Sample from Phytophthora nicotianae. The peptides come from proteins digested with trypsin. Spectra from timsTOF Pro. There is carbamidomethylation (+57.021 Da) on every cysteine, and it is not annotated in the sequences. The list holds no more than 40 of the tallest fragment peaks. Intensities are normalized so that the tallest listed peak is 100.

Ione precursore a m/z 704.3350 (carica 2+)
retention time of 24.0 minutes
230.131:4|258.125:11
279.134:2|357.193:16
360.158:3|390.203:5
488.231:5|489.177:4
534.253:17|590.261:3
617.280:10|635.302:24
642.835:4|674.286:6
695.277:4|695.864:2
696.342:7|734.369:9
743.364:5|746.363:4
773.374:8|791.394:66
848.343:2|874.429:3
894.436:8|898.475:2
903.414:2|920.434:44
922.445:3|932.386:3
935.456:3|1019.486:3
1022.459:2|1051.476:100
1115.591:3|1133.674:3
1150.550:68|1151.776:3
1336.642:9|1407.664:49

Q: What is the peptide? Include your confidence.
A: AWVMEGVTGSGEGK
Estimated probability: 99%

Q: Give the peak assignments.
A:
230.131 a(2)
258.125 b(2)
357.193 b(3)
360.158 internal VME
390.203 y(4)
488.231 b(4)
534.253 y(6)
617.280 b(5)
635.302 y(7)
674.286 b(6)
734.369 y(8)
773.374 b(7)
791.394 y(9)
874.429 b(8)
903.414 y(10)-NH3
920.434 y(10)
1051.476 y(11)
1150.550 y(12)
1336.642 y(13)
1407.664 parent

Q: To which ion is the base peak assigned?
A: At m/z 1051.476 the ion is y(11), which denotes the last 11 residues (MEGVTGSGEGK), charge 1+.

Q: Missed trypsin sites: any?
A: Zero.

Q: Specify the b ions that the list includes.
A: b2, b3, b4, b5, b6, b7 and b8.

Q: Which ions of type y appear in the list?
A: y4, y6, y7, y8, y9, y10, y11, y12 and y13.